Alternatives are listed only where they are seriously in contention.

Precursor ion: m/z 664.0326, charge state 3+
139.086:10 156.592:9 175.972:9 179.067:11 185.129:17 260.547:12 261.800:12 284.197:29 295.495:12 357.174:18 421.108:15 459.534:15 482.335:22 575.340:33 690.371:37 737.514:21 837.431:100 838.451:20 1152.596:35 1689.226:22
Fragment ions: 837.431 = y7, 690.371 = y6, 575.340 = y5, 284.197 = b3, 482.335 = b5, 185.129 = b2
Potential peptides:
1. LAVVVQEVDSIFDVDTIK: 90%
Chemical formula: C90H148N20O30 | Theoretical neutral mass: 1989.0670 Da | Precursor mass error: +4.5 ppm | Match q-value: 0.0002 | Protein: Alanine--tRNA ligase (alaS, B0MDQ1) | Neutral mass: 1989.076 Da | Stretches of unproven order: L1-A2, Q6-I11, V14-K18

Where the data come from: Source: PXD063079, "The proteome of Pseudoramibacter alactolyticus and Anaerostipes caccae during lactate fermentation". Species in the dataset: Anaerostipes caccae and Pseudoramibacter alactolyticus. Recorded for this sample: material: cells; time: mid-exponential phase. Digested with trypsin. These are HCD spectra acquired on Q Exactive.